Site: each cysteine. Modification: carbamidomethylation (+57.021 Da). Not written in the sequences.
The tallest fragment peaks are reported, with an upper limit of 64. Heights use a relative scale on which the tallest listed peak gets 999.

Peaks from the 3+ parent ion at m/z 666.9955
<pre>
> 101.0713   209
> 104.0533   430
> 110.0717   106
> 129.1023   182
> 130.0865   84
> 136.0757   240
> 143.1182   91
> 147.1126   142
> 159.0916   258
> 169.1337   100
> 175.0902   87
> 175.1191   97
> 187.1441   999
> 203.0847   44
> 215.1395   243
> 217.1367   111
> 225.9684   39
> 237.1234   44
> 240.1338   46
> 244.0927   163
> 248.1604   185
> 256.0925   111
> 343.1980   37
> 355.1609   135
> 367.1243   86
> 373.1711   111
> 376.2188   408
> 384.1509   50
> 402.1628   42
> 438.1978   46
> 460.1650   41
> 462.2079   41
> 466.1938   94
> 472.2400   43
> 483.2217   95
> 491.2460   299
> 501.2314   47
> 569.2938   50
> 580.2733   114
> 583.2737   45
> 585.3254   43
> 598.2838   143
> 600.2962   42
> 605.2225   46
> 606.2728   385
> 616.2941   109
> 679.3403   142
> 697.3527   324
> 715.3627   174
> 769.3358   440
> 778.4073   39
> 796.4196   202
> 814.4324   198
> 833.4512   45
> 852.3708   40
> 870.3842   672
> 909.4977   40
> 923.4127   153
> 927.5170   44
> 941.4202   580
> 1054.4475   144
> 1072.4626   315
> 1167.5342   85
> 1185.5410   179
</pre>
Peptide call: TIQDGTVVLMATYDDGATK
Match confidence: high, 99%
Calculated mass: 1997.9616 Da
Error: +1.5 ppm
Explained intensity: 79%
Protein match: Protein FAM3C (Fam3c, Q91VU0)
Protein's organism: Mus musculus
Neutral mass: 1997.965 Da
Order not fixed by the main ion series: T1-I2, D4-T6, G16-A17
Interpreted peaks:
- 101.0713: imm(Q)
- 104.0533: imm(M)
- 129.1023: y(1)-H2O
- 130.0865: y(1)-NH3
- 136.0757: imm(Y)
- 147.1126: y(1)
- 175.0902: internal MA-CO
- 187.1441: a(2)
- 203.0847: internal MA
- 215.1395: b(2)
- 237.1234: y(5)-H2O^2+
- 244.0927: internal QD
- 248.1604: y(2)
- 343.1980: b(3)
- 373.1711: internal DGTV
- 376.2188: y(4)
- 402.1628: internal QDGT
- 462.2079: y(9)-H2O^2+
- 491.2460: y(5)
- 598.2838: b(6)-H2O
- 606.2728: y(6)
- 616.2941: b(6)
- 697.3527: b(7)-H2O
- 715.3627: b(7)
- 769.3358: y(7)
- 796.4196: b(8)-H2O
- 814.4324: b(8)
- 852.3708: y(8)-H2O
- 870.3842: y(8)
- 909.4977: b(9)-H2O
- 923.4127: y(9)-H2O
- 927.5170: b(9)
- 941.4202: y(9)
- 1054.4475: y(10)-H2O
- 1072.4626: y(10)
- 1167.5342: y(11)-H2O
- 1185.5410: y(11)

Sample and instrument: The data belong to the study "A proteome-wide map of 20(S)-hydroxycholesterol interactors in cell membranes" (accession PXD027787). The material is from Mus musculus. The sample: strain: NIH3T3; material: cell lysate; extract: biotinylated 20(S)-hydroxycholesterol probe pulldown. Proteolytic enzyme: trypsin. Acquired with HCD fragmentation.